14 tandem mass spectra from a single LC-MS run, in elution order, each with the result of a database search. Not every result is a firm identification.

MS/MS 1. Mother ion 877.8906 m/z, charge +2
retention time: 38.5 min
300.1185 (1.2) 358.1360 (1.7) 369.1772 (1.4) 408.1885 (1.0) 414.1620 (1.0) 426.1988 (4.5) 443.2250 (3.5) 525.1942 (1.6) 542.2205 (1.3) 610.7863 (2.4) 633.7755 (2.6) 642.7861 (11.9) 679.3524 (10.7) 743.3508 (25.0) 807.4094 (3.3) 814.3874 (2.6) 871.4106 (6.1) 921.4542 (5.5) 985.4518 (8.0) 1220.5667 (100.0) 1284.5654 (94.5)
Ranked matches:
- GENGLP[+15.9949]GENGAP[+15.9949]GPM[+15.9949]GPR (unlikely, 15%)
- GENGLP[+15.9949]GENGAP[+15.9949]GPMGP[+15.9949]R (unlikely, 10%)
- GENGLP[+15.9949]GENGAP[+15.9949]GP[+15.9949]MGPR (unlikely, 10%)
Fragment assignments (top candidate):
300.1185 (1.2) [internal-P[+15.9949]GE] 358.1360 (1.7) [b4] 369.1772 (1.4) [?] 408.1885 (1.0) [?] 414.1620 (1.0) [internal-P[+15.9949]GEN] 426.1988 (4.5) [?] 443.2250 (3.5) [?] 525.1942 (1.6) [?] 542.2205 (1.3) [internal-P[+15.9949]GENGA] 610.7863 (2.4) [y13-64(2+)] 633.7755 (2.6) [y13-18(2+)] 642.7861 (11.9) [y13(2+)] 679.3524 (10.7) [y7-64] 743.3508 (25.0) [y7] 807.4094 (3.3) [y9-64] 814.3874 (2.6) [y8] 871.4106 (6.1) [y9] 921.4542 (5.5) [y10-64] 985.4518 (8.0) [y10] 1220.5667 (100.0) [y13-64] 1284.5654 (94.5) [y13]

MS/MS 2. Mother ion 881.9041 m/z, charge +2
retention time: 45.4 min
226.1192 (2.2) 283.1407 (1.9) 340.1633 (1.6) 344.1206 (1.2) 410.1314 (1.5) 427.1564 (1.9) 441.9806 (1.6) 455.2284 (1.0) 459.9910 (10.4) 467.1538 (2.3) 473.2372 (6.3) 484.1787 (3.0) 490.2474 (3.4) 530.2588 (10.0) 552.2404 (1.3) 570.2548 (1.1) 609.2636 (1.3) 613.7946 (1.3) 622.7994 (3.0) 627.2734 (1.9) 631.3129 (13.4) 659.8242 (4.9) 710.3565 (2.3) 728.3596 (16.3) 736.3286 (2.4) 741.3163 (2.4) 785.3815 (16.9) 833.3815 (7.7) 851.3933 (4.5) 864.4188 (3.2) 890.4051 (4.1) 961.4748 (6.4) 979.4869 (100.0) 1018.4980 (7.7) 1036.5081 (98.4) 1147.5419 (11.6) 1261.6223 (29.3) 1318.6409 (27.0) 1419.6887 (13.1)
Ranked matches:
- [+43.0058]-NGETGPQGPPGPTGPGGDK (likely, 80%)
Fragment assignments:
226.1192 (2.2) [internal-PQ] 283.1407 (1.9) [internal-GPQ] 340.1633 (1.6) [internal-GPQG] 344.1206 (1.2) [b3] 410.1314 (1.5) [?] 427.1564 (1.9) [b4-18] 441.9806 (1.6) [?] 455.2284 (1.0) [y5-18] 459.9910 (10.4) [?] 467.1538 (2.3) [?] 473.2372 (6.3) [y5] 484.1787 (3.0) [b5-18] 490.2474 (3.4) [y11(2+)] 530.2588 (10.0) [y6] 552.2404 (1.3) [?] 570.2548 (1.1) [?] 609.2636 (1.3) [?] 613.7946 (1.3) [?] 622.7994 (3.0) [y14-17(2+)] 627.2734 (1.9) [?] 631.3129 (13.4) [y7] 659.8242 (4.9) [y15(2+)] 710.3565 (2.3) [?] 728.3596 (16.3) [y8] 736.3286 (2.4) [?] 741.3163 (2.4) [?] 785.3815 (16.9) [y9] 833.3815 (7.7) [?] 851.3933 (4.5) [?] 864.4188 (3.2) [y10-18] 890.4051 (4.1) [?] 961.4748 (6.4) [y11-18] 979.4869 (100.0) [y11] 1018.4980 (7.7) [y12-18] 1036.5081 (98.4) [y12] 1147.5419 (11.6) [y13-17] 1261.6223 (29.3) [y14] 1318.6409 (27.0) [y15] 1419.6887 (13.1) [y16]

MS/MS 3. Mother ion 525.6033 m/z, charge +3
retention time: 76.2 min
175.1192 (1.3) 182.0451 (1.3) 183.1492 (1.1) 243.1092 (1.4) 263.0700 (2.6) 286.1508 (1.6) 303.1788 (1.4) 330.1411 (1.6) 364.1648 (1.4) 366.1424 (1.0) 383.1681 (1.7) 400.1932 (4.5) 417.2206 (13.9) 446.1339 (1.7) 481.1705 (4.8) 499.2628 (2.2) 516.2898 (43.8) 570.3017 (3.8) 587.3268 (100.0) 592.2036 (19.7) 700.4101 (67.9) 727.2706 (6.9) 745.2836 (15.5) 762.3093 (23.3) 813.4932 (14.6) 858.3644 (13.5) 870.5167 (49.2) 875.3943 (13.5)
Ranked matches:
- N[+0.9840]M[+15.9949]SNQLGLLAVNQR (probable, 85%)
- NM[+15.9949]SN[+0.9840]QLGLLAVNQR (unlikely, 5%)
Modified residues: deamidation on N1 and oxidation on M2
Share of listed intensity explained: 96%
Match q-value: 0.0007
Fragment assignments (top candidate):
175.1192 (1.3) [y1] 182.0451 (1.3) [?] 183.1492 (1.1) [?] 243.1092 (1.4) [internal-NQ] 263.0700 (2.6) [b2] 286.1508 (1.6) [y2-17] 303.1788 (1.4) [y2] 330.1411 (1.6) [internal-SNQ] 364.1648 (1.4) [?] 366.1424 (1.0) [?] 383.1681 (1.7) [?] 400.1932 (4.5) [y3-17] 417.2206 (13.9) [y3] 446.1339 (1.7) [b4-18] 481.1705 (4.8) [?] 499.2628 (2.2) [y4-17] 516.2898 (43.8) [y4] 570.3017 (3.8) [y5-17] 587.3268 (100.0) [y5] 592.2036 (19.7) [b5] 700.4101 (67.9) [y6] 727.2706 (6.9) [?] 745.2836 (15.5) [b7-17] 762.3093 (23.3) [b7] 813.4932 (14.6) [y7] 858.3644 (13.5) [b8-17] 870.5167 (49.2) [y8] 875.3943 (13.5) [b8]

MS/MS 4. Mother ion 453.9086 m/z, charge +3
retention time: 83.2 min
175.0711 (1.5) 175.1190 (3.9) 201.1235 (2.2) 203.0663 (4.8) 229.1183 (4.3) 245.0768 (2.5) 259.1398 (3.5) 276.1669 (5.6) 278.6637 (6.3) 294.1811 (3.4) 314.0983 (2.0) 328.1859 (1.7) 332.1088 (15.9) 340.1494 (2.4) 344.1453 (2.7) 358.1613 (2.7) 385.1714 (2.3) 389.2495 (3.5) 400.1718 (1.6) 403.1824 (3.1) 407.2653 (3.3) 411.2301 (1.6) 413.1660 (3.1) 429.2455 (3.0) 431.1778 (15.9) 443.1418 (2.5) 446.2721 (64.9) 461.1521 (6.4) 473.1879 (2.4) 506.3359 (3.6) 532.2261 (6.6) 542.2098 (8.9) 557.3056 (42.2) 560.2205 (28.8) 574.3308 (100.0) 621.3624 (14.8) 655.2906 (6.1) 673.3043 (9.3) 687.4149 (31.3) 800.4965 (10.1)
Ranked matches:
- SDEVEIIQGLTR (confident, 99%)
Modified residues: none
Share of listed intensity explained: 91%
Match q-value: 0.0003
Fragment assignments:
175.0711 (1.5) [a2] 175.1190 (3.9) [y1] 201.1235 (2.2) [internal-EV-28] 203.0663 (4.8) [b2] 229.1183 (4.3) [internal-EV] 245.0768 (2.5) [internal-DE] 259.1398 (3.5) [y2-17] 276.1669 (5.6) [y2] 278.6637 (6.3) [y5-18(2+)] 294.1811 (3.4) [?] 314.0983 (2.0) [b3-18] 328.1859 (1.7) [?] 332.1088 (15.9) [b3] 340.1494 (2.4) [internal-EVE-18] 344.1453 (2.7) [internal-DEV] 358.1613 (2.7) [internal-EVE] 385.1714 (2.3) [?] 389.2495 (3.5) [y3] 400.1718 (1.6) [?] 403.1824 (3.1) [a4] 407.2653 (3.3) [?] 411.2301 (1.6) [?] 413.1660 (3.1) [b4-18] 429.2455 (3.0) [y4-17] 431.1778 (15.9) [b4] 443.1418 (2.5) [?] 446.2721 (64.9) [y4] 461.1521 (6.4) [?] 473.1879 (2.4) [internal-DEVE] 506.3359 (3.6) [?] 532.2261 (6.6) [a5] 542.2098 (8.9) [b5-18] 557.3056 (42.2) [y5-17] 560.2205 (28.8) [b5] 574.3308 (100.0) [y5] 621.3624 (14.8) [?] 655.2906 (6.1) [b6-18] 673.3043 (9.3) [b6] 687.4149 (31.3) [y6] 800.4965 (10.1) [y7]

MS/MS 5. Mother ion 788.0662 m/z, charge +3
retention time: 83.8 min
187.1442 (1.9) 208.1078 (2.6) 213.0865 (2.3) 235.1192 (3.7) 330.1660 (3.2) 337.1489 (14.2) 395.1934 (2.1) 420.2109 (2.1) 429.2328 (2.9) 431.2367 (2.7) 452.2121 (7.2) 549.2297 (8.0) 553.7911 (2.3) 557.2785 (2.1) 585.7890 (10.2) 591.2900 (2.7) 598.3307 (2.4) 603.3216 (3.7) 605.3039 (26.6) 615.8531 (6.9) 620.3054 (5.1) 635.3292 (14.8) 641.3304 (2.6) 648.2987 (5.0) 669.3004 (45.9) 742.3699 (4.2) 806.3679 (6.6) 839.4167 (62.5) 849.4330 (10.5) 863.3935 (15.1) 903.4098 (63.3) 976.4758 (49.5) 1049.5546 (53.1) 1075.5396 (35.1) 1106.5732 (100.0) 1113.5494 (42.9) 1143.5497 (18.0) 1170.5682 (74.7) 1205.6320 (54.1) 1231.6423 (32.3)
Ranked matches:
- QPQPN[+0.9840]VSELVVGPLPHPSYM[+15.9949]R (likely, 70%)
- QPQ[+0.9840]PNVSELVVGPLPHPSYM[+15.9949]R (unlikely, 15%)
Fragment assignments (top candidate):
187.1442 (1.9) [?] 208.1078 (2.6) [b2-18] 213.0865 (2.3) [internal-PN[+0.9840]] 235.1192 (3.7) [internal-PH] 330.1660 (3.2) [internal-SEL] 337.1489 (14.2) [b3-17] 395.1934 (2.1) [?] 420.2109 (2.1) [y7-64(2+)] 429.2328 (2.9) [internal-VSEL] 431.2367 (2.7) [?] 452.2121 (7.2) [y7(2+)] 549.2297 (8.0) [b5-17] 553.7911 (2.3) [y10-64(2+)] 557.2785 (2.1) [y9(2+)] 585.7890 (10.2) [y10(2+)] 591.2900 (2.7) [?] 598.3307 (2.4) [?] 603.3216 (3.7) [y11-64(2+)] 605.3039 (26.6) [y5-64] 615.8531 (6.9) [?] 620.3054 (5.1) [?] 635.3292 (14.8) [y11(2+)] 641.3304 (2.6) [?] 648.2987 (5.0) [b6-17] 669.3004 (45.9) [y5] 742.3699 (4.2) [?] 806.3679 (6.6) [y6] 839.4167 (62.5) [y7-64] 849.4330 (10.5) [y15(2+)] 863.3935 (15.1) [b8-18] 903.4098 (63.3) [y7] 976.4758 (49.5) [b9-18] 1049.5546 (53.1) [y9-64] 1075.5396 (35.1) [b10-18] 1106.5732 (100.0) [y10-64] 1113.5494 (42.9) [y9] 1143.5497 (18.0) [?] 1170.5682 (74.7) [y10] 1205.6320 (54.1) [?] 1231.6423 (32.3) [b12-18]

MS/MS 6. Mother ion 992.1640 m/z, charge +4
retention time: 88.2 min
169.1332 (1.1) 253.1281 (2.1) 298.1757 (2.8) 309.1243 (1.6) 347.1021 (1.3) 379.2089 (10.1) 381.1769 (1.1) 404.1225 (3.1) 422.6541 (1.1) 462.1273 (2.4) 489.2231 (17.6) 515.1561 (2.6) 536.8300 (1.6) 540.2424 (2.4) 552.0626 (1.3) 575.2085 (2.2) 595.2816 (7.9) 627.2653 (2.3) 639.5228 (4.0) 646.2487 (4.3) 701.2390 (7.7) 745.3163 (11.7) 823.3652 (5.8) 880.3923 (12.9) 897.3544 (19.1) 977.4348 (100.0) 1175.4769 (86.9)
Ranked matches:
- IEC[+57.0215]QDVLDC[+57.0215]ADPVTPPGEC[+57.0215]C[+57.0215]PVC[+57.0215]SQTPGGGNTN[+0.9840]FGR (possible, 55%)
Fragment assignments:
169.1332 (1.1) [?] 253.1281 (2.1) [?] 298.1757 (2.8) [internal-PVT] 309.1243 (1.6) [?] 347.1021 (1.3) [internal-DC[+57.0215]A] 379.2089 (10.1) [y3] 381.1769 (1.1) [internal-PPGE] 404.1225 (3.1) [internal-C[+57.0215]QD] 422.6541 (1.1) [?] 462.1273 (2.4) [internal-DC[+57.0215]AD] 489.2231 (17.6) [y10(2+)] 515.1561 (2.6) [?] 536.8300 (1.6) [?] 540.2424 (2.4) [?] 552.0626 (1.3) [?] 575.2085 (2.2) [?] 595.2816 (7.9) [y5] 627.2653 (2.3) [?] 639.5228 (4.0) [?] 646.2487 (4.3) [b5] 701.2390 (7.7) [internal-PPGEC[+57.0215]C[+57.0215]] 745.3163 (11.7) [b6] 823.3652 (5.8) [y8] 880.3923 (12.9) [y9] 897.3544 (19.1) [?] 977.4348 (100.0) [y10] 1175.4769 (86.9) [y22(2+)]

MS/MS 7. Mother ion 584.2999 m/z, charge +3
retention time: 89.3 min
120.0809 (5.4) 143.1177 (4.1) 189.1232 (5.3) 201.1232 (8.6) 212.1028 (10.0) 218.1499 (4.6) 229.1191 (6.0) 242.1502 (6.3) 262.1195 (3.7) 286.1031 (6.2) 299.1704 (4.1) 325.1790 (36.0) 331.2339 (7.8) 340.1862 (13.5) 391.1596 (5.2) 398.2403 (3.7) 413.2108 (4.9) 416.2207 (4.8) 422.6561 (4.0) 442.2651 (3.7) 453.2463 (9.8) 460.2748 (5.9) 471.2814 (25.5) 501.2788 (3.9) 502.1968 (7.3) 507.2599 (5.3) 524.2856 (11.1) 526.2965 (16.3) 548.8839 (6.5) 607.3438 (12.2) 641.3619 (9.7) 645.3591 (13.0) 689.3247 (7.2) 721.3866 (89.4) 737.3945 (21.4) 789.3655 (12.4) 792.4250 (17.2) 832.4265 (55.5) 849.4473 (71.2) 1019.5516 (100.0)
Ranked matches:
- LDSSESIGLQNFEIAK (confident, 99%)
Modified residues: none
Share of listed intensity explained: 64%
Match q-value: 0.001
Fragment assignments:
120.0809 (5.4) [immonium F] 143.1177 (4.1) [?] 189.1232 (5.3) [?] 201.1232 (8.6) [a2] 212.1028 (10.0) [?] 218.1499 (4.6) [y2] 229.1191 (6.0) [b2] 242.1502 (6.3) [internal-LQ] 262.1195 (3.7) [internal-NF] 286.1031 (6.2) [?] 299.1704 (4.1) [internal-GLQ] 325.1790 (36.0) [?] 331.2339 (7.8) [y3] 340.1862 (13.5) [?] 391.1596 (5.2) [internal-NFE] 398.2403 (3.7) [?] 413.2108 (4.9) [internal-GLQN] 416.2207 (4.8) [y7-18(2+)] 422.6561 (4.0) [?] 442.2651 (3.7) [y4-18] 453.2463 (9.8) [?] 460.2748 (5.9) [y4] 471.2814 (25.5) [?] 501.2788 (3.9) [y9-18(2+)] 502.1968 (7.3) [?] 507.2599 (5.3) [?] 524.2856 (11.1) [?] 526.2965 (16.3) [?] 548.8839 (6.5) [?] 607.3438 (12.2) [y5] 641.3619 (9.7) [?] 645.3591 (13.0) [?] 689.3247 (7.2) [?] 721.3866 (89.4) [y6] 737.3945 (21.4) [?] 789.3655 (12.4) [b8] 792.4250 (17.2) [?] 832.4265 (55.5) [y7-17] 849.4473 (71.2) [y7] 1019.5516 (100.0) [y9]

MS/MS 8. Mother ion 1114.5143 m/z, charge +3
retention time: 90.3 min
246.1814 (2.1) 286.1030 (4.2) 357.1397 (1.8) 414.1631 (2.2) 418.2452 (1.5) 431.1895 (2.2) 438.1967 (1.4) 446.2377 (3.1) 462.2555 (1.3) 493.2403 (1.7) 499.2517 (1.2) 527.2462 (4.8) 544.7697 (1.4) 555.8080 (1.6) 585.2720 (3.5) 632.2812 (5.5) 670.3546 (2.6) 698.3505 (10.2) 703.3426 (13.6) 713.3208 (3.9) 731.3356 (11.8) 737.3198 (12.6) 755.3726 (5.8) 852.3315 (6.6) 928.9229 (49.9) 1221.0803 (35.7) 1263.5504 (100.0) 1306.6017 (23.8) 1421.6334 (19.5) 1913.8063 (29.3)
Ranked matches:
- GFP[+15.9949]GDAGLP[+15.9949]GPP[+15.9949]GFLGPP[+15.9949]GPAGTP[+15.9949]GQIDC[+57.0215]DTDVK (unlikely, 30%)
Fragment assignments:
246.1814 (2.1) [y2] 286.1030 (4.2) [internal-P[+15.9949]GD] 357.1397 (1.8) [internal-P[+15.9949]GDA] 414.1631 (2.2) [internal-P[+15.9949]GDAG] 418.2452 (1.5) [?] 431.1895 (2.2) [?] 438.1967 (1.4) [internal-P[+15.9949]GPP[+15.9949]G] 446.2377 (3.1) [?] 462.2555 (1.3) [y4] 493.2403 (1.7) [internal-PP[+15.9949]GPAG] 499.2517 (1.2) [?] 527.2462 (4.8) [internal-P[+15.9949]GQID] 544.7697 (1.4) [?] 555.8080 (1.6) [?] 585.2720 (3.5) [internal-P[+15.9949]GPP[+15.9949]GF] 632.2812 (5.5) [y11(2+)] 670.3546 (2.6) [?] 698.3505 (10.2) [?] 703.3426 (13.6) [a8] 713.3208 (3.9) [b8-18] 731.3356 (11.8) [b8] 737.3198 (12.6) [y6] 755.3726 (5.8) [?] 852.3315 (6.6) [y7] 928.9229 (49.9) [y18(2+)] 1221.0803 (35.7) [y24(2+)] 1263.5504 (100.0) [y11] 1306.6017 (23.8) [?] 1421.6334 (19.5) [y13] 1913.8063 (29.3) [?]

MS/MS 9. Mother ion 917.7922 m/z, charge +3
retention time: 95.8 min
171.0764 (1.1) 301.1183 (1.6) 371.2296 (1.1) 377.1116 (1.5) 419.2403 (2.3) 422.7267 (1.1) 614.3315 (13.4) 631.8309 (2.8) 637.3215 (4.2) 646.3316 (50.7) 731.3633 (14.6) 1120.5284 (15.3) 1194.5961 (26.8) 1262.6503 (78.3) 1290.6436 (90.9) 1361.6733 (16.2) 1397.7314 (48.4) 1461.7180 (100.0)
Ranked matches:
- GP[+15.9949]P[+15.9949]GRP[+15.9949]GLPGADGLP[+15.9949]GPP[+15.9949]GTMLM[+15.9949]LPFR (unlikely, 10%)
- GPP[+15.9949]GRP[+15.9949]GLP[+15.9949]GADGLP[+15.9949]GPP[+15.9949]GTM[+15.9949]LMLPFR (unlikely, 10%)
- GP[+15.9949]PGRP[+15.9949]GLP[+15.9949]GADGLP[+15.9949]GPP[+15.9949]GTM[+15.9949]LMLPFR (unlikely, 5%)
- GP[+15.9949]P[+15.9949]GRP[+15.9949]GLPGADGLP[+15.9949]GPP[+15.9949]GTM[+15.9949]LMLPFR (unlikely, 5%)
Fragment assignments (top candidate):
171.0764 (1.1) [b2] 301.1183 (1.6) [?] 371.2296 (1.1) [?] 377.1116 (1.5) [?] 419.2403 (2.3) [y3] 422.7267 (1.1) [?] 614.3315 (13.4) [y11-64(2+)] 631.8309 (2.8) [?] 637.3215 (4.2) [?] 646.3316 (50.7) [y11(2+)] 731.3633 (14.6) [y13(2+)] 1120.5284 (15.3) [b12] 1194.5961 (26.8) [y10] 1262.6503 (78.3) [a14] 1290.6436 (90.9) [b14] 1361.6733 (16.2) [?] 1397.7314 (48.4) [y13-64] 1461.7180 (100.0) [y13]

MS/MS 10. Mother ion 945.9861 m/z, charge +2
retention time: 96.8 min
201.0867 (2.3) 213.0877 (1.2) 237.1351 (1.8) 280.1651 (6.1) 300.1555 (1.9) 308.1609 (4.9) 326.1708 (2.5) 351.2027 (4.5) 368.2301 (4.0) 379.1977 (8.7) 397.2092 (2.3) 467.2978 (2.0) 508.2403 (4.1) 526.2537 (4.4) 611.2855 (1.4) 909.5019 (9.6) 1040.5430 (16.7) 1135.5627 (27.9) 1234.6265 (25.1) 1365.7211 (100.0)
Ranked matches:
- EPVAEPDIMATNGVVHVI (probable, 90%)
Modified residues: none
Share of listed intensity explained: 61%
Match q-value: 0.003
Fragment assignments:
201.0867 (2.3) [internal-AE] 213.0877 (1.2) [internal-PD] 237.1351 (1.8) [internal-VH] 280.1651 (6.1) [?] 300.1555 (1.9) [internal-VAE] 308.1609 (4.9) [b3-18] 326.1708 (2.5) [b3] 351.2027 (4.5) [?] 368.2301 (4.0) [y3] 379.1977 (8.7) [b4-18] 397.2092 (2.3) [b4] 467.2978 (2.0) [y4] 508.2403 (4.1) [b5-18] 526.2537 (4.4) [b5] 611.2855 (1.4) [?] 909.5019 (9.6) [?] 1040.5430 (16.7) [?] 1135.5627 (27.9) [?] 1234.6265 (25.1) [?] 1365.7211 (100.0) [y13]

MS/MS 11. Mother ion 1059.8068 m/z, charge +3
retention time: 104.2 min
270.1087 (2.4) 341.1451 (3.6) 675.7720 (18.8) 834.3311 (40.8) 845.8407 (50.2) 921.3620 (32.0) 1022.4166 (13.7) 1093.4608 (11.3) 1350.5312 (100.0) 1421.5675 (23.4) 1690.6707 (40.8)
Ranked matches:
- TLSLTDINELVC[+57.0215]GAPGDAPC[+57.0215]ATSPC[+57.0215]GGAGC[+57.0215]R (possible, 60%)
Fragment assignments:
270.1087 (2.4) [internal-PGD] 341.1451 (3.6) [internal-APGD] 675.7720 (18.8) [y13(2+)] 834.3311 (40.8) [y8] 845.8407 (50.2) [y17(2+)] 921.3620 (32.0) [y9] 1022.4166 (13.7) [y10] 1093.4608 (11.3) [y11] 1350.5312 (100.0) [y13] 1421.5675 (23.4) [y14] 1690.6707 (40.8) [y17]

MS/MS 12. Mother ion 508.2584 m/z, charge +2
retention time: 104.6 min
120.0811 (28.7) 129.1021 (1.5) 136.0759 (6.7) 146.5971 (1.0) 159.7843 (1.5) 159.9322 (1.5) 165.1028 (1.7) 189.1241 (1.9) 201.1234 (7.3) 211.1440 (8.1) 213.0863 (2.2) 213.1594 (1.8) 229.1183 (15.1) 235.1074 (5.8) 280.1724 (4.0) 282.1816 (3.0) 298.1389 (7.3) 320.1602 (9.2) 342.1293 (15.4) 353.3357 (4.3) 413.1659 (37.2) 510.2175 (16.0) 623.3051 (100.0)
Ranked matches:
- DPEAPIFQV (probable, 95%)
Modified residues: none
Share of listed intensity explained: 83%
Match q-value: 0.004
Fragment assignments:
120.0811 (28.7) [immonium F] 129.1021 (1.5) [?] 136.0759 (6.7) [?] 146.5971 (1.0) [?] 159.7843 (1.5) [?] 159.9322 (1.5) [?] 165.1028 (1.7) [?] 189.1241 (1.9) [?] 201.1234 (7.3) [?] 211.1440 (8.1) [internal-PI] 213.0863 (2.2) [b2] 213.1594 (1.8) [?] 229.1183 (15.1) [y2-17] 235.1074 (5.8) [?] 280.1724 (4.0) [?] 282.1816 (3.0) [internal-API] 298.1389 (7.3) [internal-PEA] 320.1602 (9.2) [?] 342.1293 (15.4) [b3] 353.3357 (4.3) [?] 413.1659 (37.2) [b4] 510.2175 (16.0) [b5] 623.3051 (100.0) [b6]

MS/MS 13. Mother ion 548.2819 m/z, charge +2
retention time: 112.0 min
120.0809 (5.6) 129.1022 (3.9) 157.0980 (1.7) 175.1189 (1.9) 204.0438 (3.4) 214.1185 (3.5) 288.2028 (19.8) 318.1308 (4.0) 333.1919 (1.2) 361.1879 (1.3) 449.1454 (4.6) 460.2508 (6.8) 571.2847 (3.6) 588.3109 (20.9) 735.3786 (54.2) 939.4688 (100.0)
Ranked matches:
- [+43.0058]-IGFFQGDIR (probable, 85%)
Modified residues: carbamylation on the N-terminus
Share of listed intensity explained: 95%
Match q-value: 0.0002
Fragment assignments:
120.0809 (5.6) [immonium F] 129.1022 (3.9) [a1] 157.0980 (1.7) [b1] 175.1189 (1.9) [y1] 204.0438 (3.4) [?] 214.1185 (3.5) [b2] 288.2028 (19.8) [y2] 318.1308 (4.0) [?] 333.1919 (1.2) [a3] 361.1879 (1.3) [b3] 449.1454 (4.6) [?] 460.2508 (6.8) [y4] 571.2847 (3.6) [y5-17] 588.3109 (20.9) [y5] 735.3786 (54.2) [y6] 939.4688 (100.0) [y8]

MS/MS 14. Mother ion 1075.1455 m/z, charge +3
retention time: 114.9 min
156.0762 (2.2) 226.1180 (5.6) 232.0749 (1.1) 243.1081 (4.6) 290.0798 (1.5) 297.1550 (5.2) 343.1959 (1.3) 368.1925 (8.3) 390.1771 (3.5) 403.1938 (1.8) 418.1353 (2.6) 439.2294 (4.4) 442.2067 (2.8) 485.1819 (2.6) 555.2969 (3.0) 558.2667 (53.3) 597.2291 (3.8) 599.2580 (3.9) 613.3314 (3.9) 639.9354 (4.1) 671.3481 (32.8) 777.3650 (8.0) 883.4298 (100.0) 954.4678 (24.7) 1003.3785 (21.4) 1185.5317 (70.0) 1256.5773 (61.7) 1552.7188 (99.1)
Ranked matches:
- GDQDAGAC[+57.0215]EVNPLAC[+57.0215]LPQAAAC[+57.0215]APDLPAFSH (probable, 90%)
Modified residues: carbamidomethylation on C8, carbamidomethylation on C15 and carbamidomethylation on C22
Share of listed intensity explained: 96%
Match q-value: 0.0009
Fragment assignments:
156.0762 (2.2) [y1] 226.1180 (5.6) [internal-PQ] 232.0749 (1.1) [internal-AC[+57.0215]] 243.1081 (4.6) [y2] 290.0798 (1.5) [internal-C[+57.0215]E] 297.1550 (5.2) [internal-PQA] 343.1959 (1.3) [?] 368.1925 (8.3) [internal-PQAA] 390.1771 (3.5) [y3] 403.1938 (1.8) [internal-PAFS] 418.1353 (2.6) [internal-GAC[+57.0215]E] 439.2294 (4.4) [internal-PQAAA] 442.2067 (2.8) [?] 485.1819 (2.6) [?] 555.2969 (3.0) [internal-PLAC[+57.0215]L] 558.2667 (53.3) [y5] 597.2291 (3.8) [b7-18] 599.2580 (3.9) [internal-PQAAAC[+57.0215]] 613.3314 (3.9) [?] 639.9354 (4.1) [?] 671.3481 (32.8) [y6] 777.3650 (8.0) [?] 883.4298 (100.0) [y8] 954.4678 (24.7) [y9] 1003.3785 (21.4) [b10] 1185.5317 (70.0) [y11] 1256.5773 (61.7) [y12] 1552.7188 (99.1) [y15]

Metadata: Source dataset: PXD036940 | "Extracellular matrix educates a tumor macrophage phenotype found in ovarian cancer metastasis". Biological source: Homo sapiens. The study asks whether the tumor extracellular matrix directly educates tumor-associated macrophage phenotypes in ovarian cancer omental metastasis. Patient metastatic tissues were decellularized, and their ECM composition was profiled by ECM-focused proteomics; these profiles were grouped into ECM composition groups and related to disease score and immune cell counts. Monocytes were then cultured on the decellularized tissues. Sample conditions: clinical group: ovarian cancer metastasis; extract: ECM enrichment, urea solubilization, trypsin digest. Proteolysis: trypsin. Measured on Q Exactive.